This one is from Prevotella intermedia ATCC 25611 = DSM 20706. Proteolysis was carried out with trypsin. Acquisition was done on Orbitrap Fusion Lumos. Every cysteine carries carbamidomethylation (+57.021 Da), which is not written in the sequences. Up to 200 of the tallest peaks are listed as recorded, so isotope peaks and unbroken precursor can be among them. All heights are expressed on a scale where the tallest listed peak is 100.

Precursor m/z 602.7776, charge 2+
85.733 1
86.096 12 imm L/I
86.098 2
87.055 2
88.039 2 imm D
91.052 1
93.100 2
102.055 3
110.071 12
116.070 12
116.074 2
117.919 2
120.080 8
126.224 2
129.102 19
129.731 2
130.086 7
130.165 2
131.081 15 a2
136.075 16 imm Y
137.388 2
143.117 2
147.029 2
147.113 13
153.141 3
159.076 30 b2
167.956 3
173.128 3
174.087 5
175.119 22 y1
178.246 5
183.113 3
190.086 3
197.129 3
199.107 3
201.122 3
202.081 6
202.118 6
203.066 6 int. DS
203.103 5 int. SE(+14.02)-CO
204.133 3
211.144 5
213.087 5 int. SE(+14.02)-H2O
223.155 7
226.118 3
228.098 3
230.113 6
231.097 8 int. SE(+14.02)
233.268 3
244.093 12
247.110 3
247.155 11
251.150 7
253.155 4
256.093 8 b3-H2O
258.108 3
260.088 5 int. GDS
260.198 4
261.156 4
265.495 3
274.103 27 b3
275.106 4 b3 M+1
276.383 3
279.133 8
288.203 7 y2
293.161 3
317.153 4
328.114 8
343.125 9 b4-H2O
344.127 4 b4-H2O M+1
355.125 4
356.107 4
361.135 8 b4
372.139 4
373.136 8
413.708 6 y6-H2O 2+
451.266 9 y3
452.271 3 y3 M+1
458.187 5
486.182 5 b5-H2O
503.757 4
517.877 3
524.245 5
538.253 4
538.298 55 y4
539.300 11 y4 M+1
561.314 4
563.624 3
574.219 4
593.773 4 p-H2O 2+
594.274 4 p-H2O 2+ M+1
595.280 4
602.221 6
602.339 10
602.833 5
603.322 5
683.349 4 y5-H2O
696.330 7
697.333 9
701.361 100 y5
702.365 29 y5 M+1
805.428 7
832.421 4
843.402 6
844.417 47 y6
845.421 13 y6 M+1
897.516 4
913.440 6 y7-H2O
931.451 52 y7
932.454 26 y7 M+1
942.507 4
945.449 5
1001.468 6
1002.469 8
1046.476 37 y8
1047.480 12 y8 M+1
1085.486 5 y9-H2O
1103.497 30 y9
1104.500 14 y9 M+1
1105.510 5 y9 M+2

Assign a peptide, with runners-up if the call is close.
#1 TGDSE(+14.02)YSYLR (0.90)

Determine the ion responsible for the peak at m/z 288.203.
The m/z 288.203 peak is y2, meaning the last 2 residues (LR), charge 1+.

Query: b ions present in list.
b2, b3 and b4.

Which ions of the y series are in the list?
y1, y2, y3, y4, y5, y6, y7, y8 and y9.